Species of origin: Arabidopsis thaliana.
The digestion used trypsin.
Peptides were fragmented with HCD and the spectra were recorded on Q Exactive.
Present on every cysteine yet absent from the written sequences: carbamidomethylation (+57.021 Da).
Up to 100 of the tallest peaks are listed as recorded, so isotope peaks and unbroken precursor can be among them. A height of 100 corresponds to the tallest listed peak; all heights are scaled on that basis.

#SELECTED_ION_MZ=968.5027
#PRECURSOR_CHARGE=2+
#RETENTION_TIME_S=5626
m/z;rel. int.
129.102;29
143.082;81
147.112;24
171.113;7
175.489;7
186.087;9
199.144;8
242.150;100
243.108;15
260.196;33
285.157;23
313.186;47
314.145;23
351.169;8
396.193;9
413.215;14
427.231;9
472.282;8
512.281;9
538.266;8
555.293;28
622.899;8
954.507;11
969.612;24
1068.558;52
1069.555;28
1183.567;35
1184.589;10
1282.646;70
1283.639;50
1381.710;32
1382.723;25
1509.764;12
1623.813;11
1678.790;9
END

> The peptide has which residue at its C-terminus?
That is lysine (K).

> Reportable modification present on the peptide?
Yes, carbamylation on the N-terminus.

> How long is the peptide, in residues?
Residues: 16.

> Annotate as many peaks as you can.
y1 +K: 147.11
y2 +L: 260.20
y4 +PD: 472.28
y7 +YYR: 954.51
y8 +N: 1068.56
y9 +D: 1183.57
y10 +V: 1282.65
y11 +V: 1381.71
y12 +Q: 1509.76
y13 +N: 1623.81
b1 +[Carbamyl]-V: 143.08
b2 +V: 242.15
b3 +A: 313.19
b4 +N: 427.23
b5 +Q: 555.29
y1-H2O: 129.10
b5-NH3: 538.27
VA internal: 171.11
AN internal: 186.09
VV internal: 199.14
NQ internal: 243.11
VAN internal: 285.16
ANQ internal: 314.15
VANQ internal: 413.22
y8 isotope: 1069.56
y10 isotope: 1283.64
y11 isotope: 1382.72

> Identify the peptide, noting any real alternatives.
[Carbamyl]-VVANQVVDNYYRPDLK
Posterior probability: 0.85

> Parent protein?
Large ribosomal subunit protein eL28y (RPL28C, Q9M0E2), residues 100 to 115 (other genes whose proteins hold it: 1).

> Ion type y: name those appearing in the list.
y1, y2, y4, y7, y8, y9, y10, y11, y12 and y13.